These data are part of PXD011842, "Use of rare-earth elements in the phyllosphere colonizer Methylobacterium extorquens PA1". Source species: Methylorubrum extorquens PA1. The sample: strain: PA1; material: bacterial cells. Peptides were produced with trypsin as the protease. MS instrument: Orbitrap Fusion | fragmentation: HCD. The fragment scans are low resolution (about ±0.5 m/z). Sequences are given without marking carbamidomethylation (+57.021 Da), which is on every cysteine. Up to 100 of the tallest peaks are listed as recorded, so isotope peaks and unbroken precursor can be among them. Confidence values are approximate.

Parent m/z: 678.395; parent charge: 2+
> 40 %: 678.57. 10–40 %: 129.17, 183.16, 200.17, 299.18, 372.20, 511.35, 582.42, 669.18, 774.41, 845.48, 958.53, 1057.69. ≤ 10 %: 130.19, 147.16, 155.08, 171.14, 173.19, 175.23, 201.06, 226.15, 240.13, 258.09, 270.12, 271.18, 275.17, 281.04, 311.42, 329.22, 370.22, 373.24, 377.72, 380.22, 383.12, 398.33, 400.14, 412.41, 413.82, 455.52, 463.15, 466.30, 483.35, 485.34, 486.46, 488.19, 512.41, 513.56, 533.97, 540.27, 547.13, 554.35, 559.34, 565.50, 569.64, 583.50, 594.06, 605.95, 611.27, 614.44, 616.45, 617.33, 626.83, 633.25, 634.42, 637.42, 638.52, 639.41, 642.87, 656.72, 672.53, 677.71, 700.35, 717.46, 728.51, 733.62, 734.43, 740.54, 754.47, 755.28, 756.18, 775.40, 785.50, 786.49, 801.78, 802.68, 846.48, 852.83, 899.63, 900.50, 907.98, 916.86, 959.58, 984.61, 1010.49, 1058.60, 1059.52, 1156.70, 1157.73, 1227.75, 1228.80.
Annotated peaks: {"175.23": "y1", "183.16": "b2-NH3", "200.17": "b2", "299.18": "b3", "370.22": "a4", "380.22": "b4-H2O", "398.33": "b4", "483.35": "a5", "511.35": "b5", "512.41": "b5+i", "554.35": "a6", "559.34": "y5", "565.50": "b6-NH3", "582.42": "b6", "583.50": "b6+i", "614.44": "y13^2", "616.45": "y6", "617.33": "y6+i", "639.41": "b7", "669.18": "prec-H2O^2", "700.35": "y7-NH3", "717.46": "y7", "740.54": "b8", "774.41": "y8", "775.40": "y8+i", "845.48": "y9", "846.48": "y9+i", "958.53": "y10", "959.58": "y10+i", "1057.69": "y11", "1058.60": "y11+i", "1156.70": "y12", "1157.73": "y12+i", "1227.75": "y13", "1228.80": "y13+i"}
Best hit: KAVVLAGTGPVGMR
Probability correct: 0.99
Modifications: none | Chemical formula: C59H106N18O16S | Calculated mass: 1354.7755 Da | Explained intensity: 51% | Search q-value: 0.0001 | Neutral mass: 1354.775 Da